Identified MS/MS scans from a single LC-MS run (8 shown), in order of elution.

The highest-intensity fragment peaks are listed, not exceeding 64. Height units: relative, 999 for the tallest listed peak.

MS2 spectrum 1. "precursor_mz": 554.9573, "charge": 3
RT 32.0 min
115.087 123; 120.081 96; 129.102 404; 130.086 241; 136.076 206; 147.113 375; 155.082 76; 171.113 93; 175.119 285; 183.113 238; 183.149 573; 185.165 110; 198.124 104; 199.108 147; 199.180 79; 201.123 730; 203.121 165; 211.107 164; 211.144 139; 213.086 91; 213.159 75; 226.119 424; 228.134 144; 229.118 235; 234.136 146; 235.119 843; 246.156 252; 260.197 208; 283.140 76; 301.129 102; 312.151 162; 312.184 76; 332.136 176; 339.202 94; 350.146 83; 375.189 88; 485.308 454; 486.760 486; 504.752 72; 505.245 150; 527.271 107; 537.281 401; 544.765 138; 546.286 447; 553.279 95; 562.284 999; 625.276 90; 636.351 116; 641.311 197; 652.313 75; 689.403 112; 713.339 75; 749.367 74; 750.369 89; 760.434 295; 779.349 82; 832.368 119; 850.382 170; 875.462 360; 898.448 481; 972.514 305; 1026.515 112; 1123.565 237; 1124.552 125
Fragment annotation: 175.119 (y1 +R) | 527.271 (y4 +TNH) | 641.311 (y5 +N) | 898.448 (y8 +GSI) | 1026.515 (y9 +Q) | 1123.565 (y10 +P) | 562.284 (y10(2+)) | 229.118 (b2 +EV) | 504.752 (y9-H2O(2+)) | 505.245 (y9-NH3(2+)) | 553.279 (y10-H2O(2+)) | 211.107 (b2-H2O) | 201.123 (a2) | 283.140 (internal PQG) | 339.202 (internal IPQ)
Suggested sequence: EVTPIPQGSINTNHR
Certainty: almost certain, 99%
Calculated monoisotopic mass: 1661.8485 Da

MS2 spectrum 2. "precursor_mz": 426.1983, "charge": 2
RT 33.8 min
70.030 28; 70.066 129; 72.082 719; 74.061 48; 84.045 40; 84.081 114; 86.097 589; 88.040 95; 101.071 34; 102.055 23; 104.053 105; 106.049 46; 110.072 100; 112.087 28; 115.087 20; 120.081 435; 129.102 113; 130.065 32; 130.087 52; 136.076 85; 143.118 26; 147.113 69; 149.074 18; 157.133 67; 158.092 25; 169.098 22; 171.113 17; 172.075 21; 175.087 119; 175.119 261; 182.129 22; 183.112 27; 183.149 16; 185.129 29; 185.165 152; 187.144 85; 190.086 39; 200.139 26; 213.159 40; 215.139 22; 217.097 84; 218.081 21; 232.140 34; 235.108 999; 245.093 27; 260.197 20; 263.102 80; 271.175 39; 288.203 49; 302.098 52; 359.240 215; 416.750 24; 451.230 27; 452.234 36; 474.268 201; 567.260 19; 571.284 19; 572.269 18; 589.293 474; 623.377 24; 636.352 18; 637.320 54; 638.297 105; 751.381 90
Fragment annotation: 175.119 (y1 +R) | 288.203 (y2 +I) | 359.240 (y3 +A) | 474.268 (y4 +D) | 589.293 (y5 +D) | 263.102 (b2 +DF) | 158.092 (y1-NH3) | 271.175 (y2-NH3) | 571.284 (y5-H2O) | 572.269 (y5-NH3) | 245.093 (b2-H2O) | 88.040 (a1) | 235.108 (a2) | 157.133 (internal AI-CO) | 185.129 (internal AI) | 302.098 (internal DDA) | 86.097 (imm L/I) | 112.087 (imm R-NH3) | 120.081 (imm F)
Suggested sequence: DFDDAIR
Certainty: almost certain, 99%
Calculated monoisotopic mass: 850.3821 Da

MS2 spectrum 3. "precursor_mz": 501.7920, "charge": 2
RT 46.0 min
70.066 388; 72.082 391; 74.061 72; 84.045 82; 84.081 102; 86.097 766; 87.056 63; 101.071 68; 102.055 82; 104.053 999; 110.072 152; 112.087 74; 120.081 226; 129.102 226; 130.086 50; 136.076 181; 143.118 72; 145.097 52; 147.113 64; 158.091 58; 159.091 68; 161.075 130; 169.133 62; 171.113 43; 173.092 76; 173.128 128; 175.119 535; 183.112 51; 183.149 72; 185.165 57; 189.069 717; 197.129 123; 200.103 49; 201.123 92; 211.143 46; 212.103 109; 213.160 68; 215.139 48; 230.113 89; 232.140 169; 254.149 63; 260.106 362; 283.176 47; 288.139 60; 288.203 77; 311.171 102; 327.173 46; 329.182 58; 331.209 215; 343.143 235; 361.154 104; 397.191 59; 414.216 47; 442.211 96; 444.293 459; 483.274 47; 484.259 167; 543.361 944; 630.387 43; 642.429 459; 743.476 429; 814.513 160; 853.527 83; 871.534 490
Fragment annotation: 175.119 (y1 +R) | 232.140 (y2 +G) | 331.209 (y3 +V) | 444.293 (y4 +L) | 543.361 (y5 +V) | 642.429 (y6 +V) | 743.476 (y7 +T) | 814.513 (y8 +A) | 871.534 (y9 +G) | 189.069 (b2 +MG) | 260.106 (b3 +A) | 361.154 (b4 +T) | 158.091 (y1-NH3) | 853.527 (y9-H2O) | 343.143 (b4-H2O) | 442.211 (b5-H2O) | 161.075 (a2) | 145.097 (internal AT-CO) | 173.092 (internal AT) | 173.128 (internal TV-CO) | 183.112 (internal TV-H2O) | 185.165 (internal VL-CO) | 201.123 (internal TV) | 212.103 (internal GAT-H2O) | 213.160 (internal VL) | 230.113 (internal GAT) | 329.182 (internal GATV) | 72.082 (imm V) | 74.061 (imm T) | 86.097 (imm L/I) | 104.053 (imm M) | 112.087 (imm R-NH3)
Suggested sequence: MGATVVLVGR
Certainty: almost certain, 99%
Calculated monoisotopic mass: 1001.5692 Da

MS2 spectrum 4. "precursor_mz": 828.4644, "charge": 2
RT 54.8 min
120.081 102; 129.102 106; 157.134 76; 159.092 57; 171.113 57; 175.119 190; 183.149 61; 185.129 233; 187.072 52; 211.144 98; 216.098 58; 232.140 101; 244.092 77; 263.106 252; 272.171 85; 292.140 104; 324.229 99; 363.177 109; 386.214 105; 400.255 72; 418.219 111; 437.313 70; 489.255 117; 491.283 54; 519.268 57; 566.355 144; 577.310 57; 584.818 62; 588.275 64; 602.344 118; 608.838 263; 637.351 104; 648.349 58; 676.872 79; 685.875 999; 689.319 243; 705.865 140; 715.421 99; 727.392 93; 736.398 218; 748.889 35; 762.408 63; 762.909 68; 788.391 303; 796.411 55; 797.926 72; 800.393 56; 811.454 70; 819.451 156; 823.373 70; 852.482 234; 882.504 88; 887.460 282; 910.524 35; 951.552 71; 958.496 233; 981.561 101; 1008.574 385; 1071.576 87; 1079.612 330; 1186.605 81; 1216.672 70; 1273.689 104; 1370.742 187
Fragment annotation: 175.119 (y1 +R) | 232.140 (y2 +G) | 418.219 (y3 +W) | 489.255 (y4 +A) | 602.344 (y5 +L) | 715.421 (y6 +L) | 852.482 (y7 +H) | 951.552 (y8 +V) | 1008.574 (y9 +G) | 1079.612 (y10 +A) | 1216.672 (y11 +H) | 608.838 (y11(2+)) | 1273.689 (y12 +G) | 637.351 (y12(2+)) | 1370.742 (y13 +P) | 685.875 (y13(2+)) | 736.398 (y14(2+) +T) | 185.129 (b2 +LA) | 577.310 (b6) | 648.349 (b7 +A) | 727.392 (y14-H2O(2+)) | 762.909 (y15-H2O(2+)) | 157.134 (a2) | 819.451 (precursor-H2O(2+)) | 292.140 (internal PGH) | 363.177 (internal PGHA) | 519.268 (internal PGHAGV) | 159.092 (imm W)
Suggested sequence: LATPGHAGVHLLAWGR
Certainty: almost certain, 99%
Calculated monoisotopic mass: 1654.9056 Da

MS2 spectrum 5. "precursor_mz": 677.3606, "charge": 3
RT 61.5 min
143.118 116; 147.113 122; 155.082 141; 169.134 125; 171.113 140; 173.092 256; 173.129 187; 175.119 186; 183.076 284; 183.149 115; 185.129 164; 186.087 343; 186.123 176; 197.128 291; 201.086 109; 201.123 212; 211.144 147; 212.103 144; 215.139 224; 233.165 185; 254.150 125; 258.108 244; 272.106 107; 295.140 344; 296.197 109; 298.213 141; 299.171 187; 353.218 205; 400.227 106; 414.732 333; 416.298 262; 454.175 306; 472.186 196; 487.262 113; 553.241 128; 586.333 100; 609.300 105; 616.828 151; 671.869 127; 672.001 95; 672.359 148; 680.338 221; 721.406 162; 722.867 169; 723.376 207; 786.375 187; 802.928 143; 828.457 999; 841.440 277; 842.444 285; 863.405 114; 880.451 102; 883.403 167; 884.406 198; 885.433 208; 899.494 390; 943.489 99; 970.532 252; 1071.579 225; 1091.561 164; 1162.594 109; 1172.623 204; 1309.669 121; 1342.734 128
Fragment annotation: 147.113 (y1 +K) | 416.298 (y3 +LR) | 828.457 (y7) | 414.732 (y7(2+)) | 899.494 (y8 +A) | 970.532 (y9 +A) | 1071.579 (y10 +T) | 1172.623 (y11 +T) | 1342.734 (y13 +GL) | 671.869 (y13(2+)) | 721.406 (y14(2+) +V) | 201.086 (b2 +EA) | 258.108 (b3 +G) | 183.076 (b2-H2O) | 472.186 (b5-H2O) | 173.092 (a2)
Suggested sequence: EAGMTVVGLTTAAPEADLRK
Certainty: almost certain, 99%
Calculated monoisotopic mass: 2029.0514 Da
Apparently also in the isolation window: ANLQPVVFAGGPTLEHPQR (3+), giving 175.119 (y1) | 186.087 (b2) | 299.171 (b3) | 400.227 (y3) | 1091.561 (y10) | 1162.594 (y11) | 1309.669 (y12)

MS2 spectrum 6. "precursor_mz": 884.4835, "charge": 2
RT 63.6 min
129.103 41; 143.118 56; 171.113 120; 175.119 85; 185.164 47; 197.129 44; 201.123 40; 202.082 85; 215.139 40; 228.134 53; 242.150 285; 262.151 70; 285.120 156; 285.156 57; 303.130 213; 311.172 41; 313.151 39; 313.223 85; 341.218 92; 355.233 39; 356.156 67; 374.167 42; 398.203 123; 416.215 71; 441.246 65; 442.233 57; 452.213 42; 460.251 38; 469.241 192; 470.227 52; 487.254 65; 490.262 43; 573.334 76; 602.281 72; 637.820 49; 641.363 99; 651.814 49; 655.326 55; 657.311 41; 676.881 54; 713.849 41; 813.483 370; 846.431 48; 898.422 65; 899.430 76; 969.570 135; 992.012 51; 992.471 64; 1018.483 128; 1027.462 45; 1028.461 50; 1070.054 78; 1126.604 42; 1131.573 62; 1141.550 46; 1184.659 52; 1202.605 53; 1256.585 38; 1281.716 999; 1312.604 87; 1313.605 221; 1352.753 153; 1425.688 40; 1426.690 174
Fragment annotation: 175.119 (y1 +R) | 262.151 (y2 +S) | 490.262 (y4 +VE) | 813.483 (y7 +PII) | 969.570 (y9 +GV) | 1184.659 (y11 +SQ) | 1281.716 (y12 +P) | 641.363 (y12(2+)) | 1352.753 (y13 +A) | 676.881 (y13(2+)) | 202.082 (b2 +SN) | 303.130 (b3 +T) | 416.215 (b4 +L) | 487.254 (b5 +A) | 374.167 (y3-NH3) | 285.120 (b3-H2O) | 398.203 (b4-H2O) | 469.241 (b5-H2O) | 470.227 (b5-NH3) | 197.129 (internal VP) | 215.139 (internal TL) | 285.156 (internal QGV) | 313.151 (internal PSQ)
Suggested sequence: SNTLAPSQGVPIIVESR
Certainty: almost certain, 99%
Calculated monoisotopic mass: 1766.9527 Da

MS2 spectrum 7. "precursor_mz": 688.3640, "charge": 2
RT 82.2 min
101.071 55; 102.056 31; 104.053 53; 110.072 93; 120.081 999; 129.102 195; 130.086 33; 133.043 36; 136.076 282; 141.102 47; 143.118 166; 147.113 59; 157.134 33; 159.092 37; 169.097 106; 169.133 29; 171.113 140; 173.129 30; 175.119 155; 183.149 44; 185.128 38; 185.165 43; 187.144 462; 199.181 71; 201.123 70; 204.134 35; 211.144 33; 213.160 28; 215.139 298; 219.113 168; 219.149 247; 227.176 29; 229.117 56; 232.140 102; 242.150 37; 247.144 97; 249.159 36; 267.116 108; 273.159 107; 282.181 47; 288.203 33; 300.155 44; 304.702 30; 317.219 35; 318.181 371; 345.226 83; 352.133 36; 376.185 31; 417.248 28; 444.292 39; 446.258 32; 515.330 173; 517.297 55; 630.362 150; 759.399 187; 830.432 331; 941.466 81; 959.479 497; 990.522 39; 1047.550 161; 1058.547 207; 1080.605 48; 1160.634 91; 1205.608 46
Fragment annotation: 175.119 (y1 +R) | 232.140 (y2 +G) | 345.226 (y3 +L) | 444.292 (y4 +V) | 515.330 (y5 +A) | 630.362 (y6 +D) | 759.399 (y7 +E) | 830.432 (y8 +A) | 959.479 (y9 +E) | 1058.547 (y10 +V) | 1205.608 (y11 +F) | 171.113 (b2 +GL) | 318.181 (b3 +F) | 417.248 (b4 +V) | 941.466 (y9-H2O) | 143.118 (a2) | 185.165 (internal VL-CO) | 201.123 (internal VE-CO) | 213.160 (internal VL) | 219.149 (internal FV-CO) | 229.117 (internal VE) | 247.144 (internal FV) | 300.155 (internal VEA) | 376.185 (internal FVE) | 102.056 (imm E) | 120.081 (imm F)
Suggested sequence: GLFVEAEDAVLGR
Certainty: almost certain, 99%
Calculated monoisotopic mass: 1374.7143 Da
Apparently also in the isolation window: TLLGC[Carbamidomethyl]SLLAEGLK (2+), giving 147.113 (y1) | 215.139 (b2) | 317.219 (y3) | 446.258 (y4) | 517.297 (y5) | 990.522 (y9) | 1047.550 (y10) | 1160.634 (y11)

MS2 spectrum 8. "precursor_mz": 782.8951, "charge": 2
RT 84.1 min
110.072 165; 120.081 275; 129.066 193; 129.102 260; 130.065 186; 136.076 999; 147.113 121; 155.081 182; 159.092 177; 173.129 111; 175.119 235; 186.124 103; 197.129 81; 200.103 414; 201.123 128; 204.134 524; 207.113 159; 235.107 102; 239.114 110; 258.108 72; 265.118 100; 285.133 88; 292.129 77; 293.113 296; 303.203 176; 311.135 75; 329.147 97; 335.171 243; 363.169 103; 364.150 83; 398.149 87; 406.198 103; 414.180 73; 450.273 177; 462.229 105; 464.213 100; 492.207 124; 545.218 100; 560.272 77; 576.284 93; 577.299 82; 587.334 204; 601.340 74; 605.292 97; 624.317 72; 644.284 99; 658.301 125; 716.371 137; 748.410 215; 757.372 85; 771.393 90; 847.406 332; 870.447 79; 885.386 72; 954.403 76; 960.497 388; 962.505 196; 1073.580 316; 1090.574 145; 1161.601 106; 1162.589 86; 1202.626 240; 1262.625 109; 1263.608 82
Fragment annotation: 147.113 (y1 +K) | 204.134 (y2 +G) | 303.203 (y3 +V) | 450.273 (y4 +F) | 587.334 (y5 +H) | 716.371 (y6 +E) | 847.406 (y7 +M) | 960.497 (y8 +L) | 1073.580 (y9 +L) | 1202.626 (y10 +E) | 129.066 (b2 +AG) | 200.103 (b3 +A) | 363.169 (b4 +Y) | 492.207 (b5 +E) | 605.292 (b6 +L) | 129.102 (y1-H2O) | 186.124 (y2-H2O) | 335.171 (a4) | 464.213 (a5) | 577.299 (a6) | 207.113 (internal AY-CO) | 235.107 (internal AY) | 265.118 (internal YE-CO) | 285.133 (internal HF) | 292.129 (internal GAY) | 293.113 (internal YE) | 364.150 (internal AYE) | 398.149 (internal MEH) | 406.198 (internal YEL) | 414.180 (internal EHF) | 545.218 (internal MEHF) | 110.072 (imm H) | 120.081 (imm F) | 136.076 (imm Y)
Suggested sequence: AGAYELLMEHFVGK
Certainty: almost certain, 99%
Calculated monoisotopic mass: 1563.7755 Da

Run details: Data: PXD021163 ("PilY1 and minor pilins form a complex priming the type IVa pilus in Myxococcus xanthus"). Source organism: Myxococcus xanthus DK 1622. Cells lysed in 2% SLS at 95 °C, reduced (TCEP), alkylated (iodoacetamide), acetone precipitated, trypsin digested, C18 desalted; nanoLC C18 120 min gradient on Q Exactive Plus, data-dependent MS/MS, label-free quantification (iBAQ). Sample details: strain: DK1622 derivative. Proteins were proteolysed with trypsin.